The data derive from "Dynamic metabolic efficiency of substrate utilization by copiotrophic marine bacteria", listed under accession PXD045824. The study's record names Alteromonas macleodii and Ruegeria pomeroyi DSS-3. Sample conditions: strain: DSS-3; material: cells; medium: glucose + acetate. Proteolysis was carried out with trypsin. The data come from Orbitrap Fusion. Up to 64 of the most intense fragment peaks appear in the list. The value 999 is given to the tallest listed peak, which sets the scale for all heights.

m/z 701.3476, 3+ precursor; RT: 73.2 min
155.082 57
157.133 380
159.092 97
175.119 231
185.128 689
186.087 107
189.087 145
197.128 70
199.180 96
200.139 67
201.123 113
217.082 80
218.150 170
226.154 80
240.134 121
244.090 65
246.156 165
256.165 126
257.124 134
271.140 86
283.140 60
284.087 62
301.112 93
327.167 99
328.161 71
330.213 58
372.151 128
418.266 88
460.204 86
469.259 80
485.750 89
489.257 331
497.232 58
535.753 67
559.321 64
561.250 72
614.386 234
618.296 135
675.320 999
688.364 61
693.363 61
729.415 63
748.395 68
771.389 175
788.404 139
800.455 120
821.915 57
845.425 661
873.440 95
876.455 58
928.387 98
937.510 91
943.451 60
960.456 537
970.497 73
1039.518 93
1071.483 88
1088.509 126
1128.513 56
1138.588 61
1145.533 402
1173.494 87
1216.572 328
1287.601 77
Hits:
1. SEKDTPGWTYHADPVSLAK - 99%
Mass error: +4.4 ppm
Bonds covered: 9 of 18
From protein: D-isomer specific 2-hydroxyacid dehydrogenase family protein (SPO2422, Q5LQR6)
Location: 174-192
Neutral mass: 2101.021 Da
Residues the ladder does not order: S1-E2, K3-D4, P6-Y10, P14-V15, S16-L17, A18-K19
Peak identities: 159.092 = imm(W) | 189.087 = a2 | 200.139 = y2-H2O | 201.123 = y2-NH3 | 217.082 = b2 | 218.150 = y2 | 327.167 = b3-H2O | 418.266 = y4 | 460.204 = b4 | 469.259 = y9++ | 561.250 = b5 | 614.386 = y6 | 729.415 = y7 | 771.389 = y14++ | 800.455 = y8 | 821.915 = y15++ | 937.510 = y9
Probably mixed in: LAAGQDGIGEGWAR, 2+, precursor 700.85. Ions: 175.119 = y1 | 185.128 = b2 | 246.156 = y2 | 256.165 = b3 | 489.257 = y4 | 618.296 = y5 | 675.320 = y6 | 788.404 = y7 | 845.425 = y8 | 960.456 = y9 | 1088.509 = y10 | 1145.533 = y11 | 1216.572 = y12 | 1287.601 = y13